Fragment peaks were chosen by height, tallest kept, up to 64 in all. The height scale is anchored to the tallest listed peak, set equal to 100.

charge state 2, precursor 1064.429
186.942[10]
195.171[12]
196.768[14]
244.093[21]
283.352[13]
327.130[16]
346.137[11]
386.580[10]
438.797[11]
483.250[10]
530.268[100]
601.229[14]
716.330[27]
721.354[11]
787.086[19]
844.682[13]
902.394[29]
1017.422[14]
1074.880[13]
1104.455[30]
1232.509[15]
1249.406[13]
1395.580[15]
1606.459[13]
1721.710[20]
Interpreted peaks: y6 = 530.27; y8 = 716.33; y10 = 902.39; y11 = 1017.42; y12 = 1104.46; y13 = 1232.51; y14 = 1395.58; y17 = 1721.71; b3 = 244.09; b6-H2O = 601.23; int PDN = 327.13
Proposed sequence: GGEYPDNYQSDGEGEPGSGGR, 90%
Modifications: none
Formula: C86H122N26O38
Calculated mass: 2126.8413 Da
Organism: Dicentrarchus labrax
Order not shown by the fragments: G1-E3, P5-N7, G12-E13, G14-E15, P16-R21

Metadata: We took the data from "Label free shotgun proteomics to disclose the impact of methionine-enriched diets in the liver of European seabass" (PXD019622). The specimen is from Dicentrarchus labrax. Conditions of this sample: material: liver; time: 85 days of feeding. Proteins were cut into peptides with trypsin. The mass spectrometer used for acquisition was Q Exactive.